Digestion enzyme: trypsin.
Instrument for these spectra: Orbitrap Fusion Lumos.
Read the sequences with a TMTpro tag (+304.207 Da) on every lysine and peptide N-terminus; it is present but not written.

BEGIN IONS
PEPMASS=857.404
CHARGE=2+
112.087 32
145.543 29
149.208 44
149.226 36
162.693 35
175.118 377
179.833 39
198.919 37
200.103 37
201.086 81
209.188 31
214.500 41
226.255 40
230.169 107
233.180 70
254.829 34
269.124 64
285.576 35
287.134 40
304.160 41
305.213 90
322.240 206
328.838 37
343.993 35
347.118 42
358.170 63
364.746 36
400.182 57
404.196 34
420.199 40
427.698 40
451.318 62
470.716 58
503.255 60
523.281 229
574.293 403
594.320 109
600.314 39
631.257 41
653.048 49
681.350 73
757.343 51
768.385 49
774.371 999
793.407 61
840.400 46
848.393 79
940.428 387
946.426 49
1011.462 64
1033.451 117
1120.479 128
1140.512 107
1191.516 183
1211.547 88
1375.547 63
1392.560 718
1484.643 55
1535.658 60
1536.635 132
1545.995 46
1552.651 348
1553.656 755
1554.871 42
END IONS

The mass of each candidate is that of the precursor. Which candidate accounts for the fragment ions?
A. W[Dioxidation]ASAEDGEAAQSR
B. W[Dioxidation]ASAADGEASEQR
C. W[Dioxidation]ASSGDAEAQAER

W[Dioxidation]ASSGDAEAQAER, choice C. Matched b and y ions by option: 7 for A, 7 for B and 17 for C.

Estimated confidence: 0.90
Fragment annotation: y7 (774.371) | y5 (574.293) | b6 (940.428) | y1 (175.118) | b1 (523.281) | y12 (1191.516) | y11 (1120.479) | y10 (1033.451) | b2 (594.320) | b8 (1140.512) | whole tag (305.213) | b9 (1211.547) | int AE (201.086) | prec-H2O(2+) (848.393) | b3 (681.350) | b7 (1011.462) | y3-NH3 (358.170) | y4 (503.255) | int AEAQ (400.182) | y7-NH3 (757.343) | b4 (768.385) | y9 (946.426) | int SSGD (347.118) | y2 (304.160) | y2-NH3 (287.134) | int AQ (200.103) | Imm-R-NH3 (112.087)